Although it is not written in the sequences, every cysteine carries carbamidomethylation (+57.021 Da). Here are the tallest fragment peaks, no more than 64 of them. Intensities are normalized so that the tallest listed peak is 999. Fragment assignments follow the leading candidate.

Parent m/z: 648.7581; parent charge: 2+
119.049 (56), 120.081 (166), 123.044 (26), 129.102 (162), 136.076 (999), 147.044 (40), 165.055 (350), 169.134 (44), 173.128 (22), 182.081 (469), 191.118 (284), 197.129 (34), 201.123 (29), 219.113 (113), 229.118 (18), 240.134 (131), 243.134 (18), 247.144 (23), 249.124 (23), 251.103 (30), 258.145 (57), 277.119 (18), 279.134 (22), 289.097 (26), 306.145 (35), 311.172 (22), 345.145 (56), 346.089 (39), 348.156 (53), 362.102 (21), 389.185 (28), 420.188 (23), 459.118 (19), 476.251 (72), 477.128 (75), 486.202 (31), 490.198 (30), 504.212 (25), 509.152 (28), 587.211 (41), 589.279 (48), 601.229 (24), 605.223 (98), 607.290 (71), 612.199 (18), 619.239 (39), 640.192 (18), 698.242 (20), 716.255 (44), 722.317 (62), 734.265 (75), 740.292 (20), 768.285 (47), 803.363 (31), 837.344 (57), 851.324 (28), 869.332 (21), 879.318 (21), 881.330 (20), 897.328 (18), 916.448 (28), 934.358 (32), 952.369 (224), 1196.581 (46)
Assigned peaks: 120.081 F immonium; 136.076 Y immonium; 182.081 y1; 191.118 a2; 219.113 b2; 240.134 EK-H2O internal; 249.124 FE-CO internal; 258.145 EK internal; 277.119 FE internal; 345.145 y2; 346.089 DDD internal; 348.156 b3; 362.102 MDD internal; 389.185 EKM internal; 476.251 b4; 477.128 MDDD internal; 490.198 KMDD internal; 504.212 EKMD internal; 509.152 DDDY internal; 589.279 b5-H2O; 607.290 b5; 722.317 b6; 837.344 b7; 934.358 b8-H2O; 952.369 b8
Matches:
1. AFEKMDDDYY (99%)
Modifications: none; Molecular formula: C58H77N11O21S; Theoretical neutral mass: 1295.5016 Da; Precursor error: +0.0 ppm; Explained intensity: 65%; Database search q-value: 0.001; From protein: E2F-associated phosphoprotein (CELE_F48E8.2, Q09395); Taxon: Caenorhabditis elegans; Observed mass: 1295.502 Da; Order not fixed by the main ion series: A1-F2

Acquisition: organism=Caenorhabditis elegans. Recorded for this sample: strain: syp-4::ha(ie29); gfp::cosa-1(meIs8); genotype: HA-tagged SYP-4, GFP-tagged COSA-1; material: meiotic nuclei from germline; time: young adult (48 hours after L1); medium: peptone-enriched nematode growth medium with E. coli OP50; treatment: bait: anti-HA antibody (SYP-4::HA); extract: anti-HA immunoprecipitation, in-gel digestion. The peptides result from digestion with chymotrypsin.